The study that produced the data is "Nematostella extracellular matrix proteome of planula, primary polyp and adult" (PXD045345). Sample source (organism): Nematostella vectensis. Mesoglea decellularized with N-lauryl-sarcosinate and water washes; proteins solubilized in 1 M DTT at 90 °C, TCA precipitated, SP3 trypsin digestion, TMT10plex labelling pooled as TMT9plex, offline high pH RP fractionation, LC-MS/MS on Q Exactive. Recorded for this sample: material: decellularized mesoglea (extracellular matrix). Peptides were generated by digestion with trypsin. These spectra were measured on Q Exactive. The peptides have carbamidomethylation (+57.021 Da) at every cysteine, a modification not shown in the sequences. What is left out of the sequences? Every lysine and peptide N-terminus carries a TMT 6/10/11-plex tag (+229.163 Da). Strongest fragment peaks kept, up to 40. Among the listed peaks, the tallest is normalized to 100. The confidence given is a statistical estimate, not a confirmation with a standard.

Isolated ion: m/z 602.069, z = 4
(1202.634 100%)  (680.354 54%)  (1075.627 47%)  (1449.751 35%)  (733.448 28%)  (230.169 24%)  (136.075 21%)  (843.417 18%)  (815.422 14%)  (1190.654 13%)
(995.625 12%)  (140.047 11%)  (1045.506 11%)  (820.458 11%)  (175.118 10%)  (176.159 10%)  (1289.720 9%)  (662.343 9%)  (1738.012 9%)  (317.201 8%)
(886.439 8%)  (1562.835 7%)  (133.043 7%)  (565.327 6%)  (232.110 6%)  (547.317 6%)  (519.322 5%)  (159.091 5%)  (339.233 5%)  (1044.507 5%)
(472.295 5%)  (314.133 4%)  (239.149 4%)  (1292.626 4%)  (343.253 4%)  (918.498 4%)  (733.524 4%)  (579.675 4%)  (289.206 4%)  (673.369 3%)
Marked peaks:
820.46: y5
1075.63: y7 +VR
1190.65: y8 +D
1289.72: y9 +V
1449.75: y10 +C
1562.84: y11 +I
565.33: b3 +HPT
680.35: b4 +D
843.42: b5 +Y
547.32: b3-H2O
662.34: b4-H2O
339.23: a1
815.42: a5
314.13: internal PTD
133.04: imm(C(cam))
136.08: imm(Y)
230.17: whole tag
Suggested sequence: HPTDYICVDVRP[Oxidation]ETTK
Match confidence: 70%
Lower-ranked matches: another sequence or form (prob. 30%)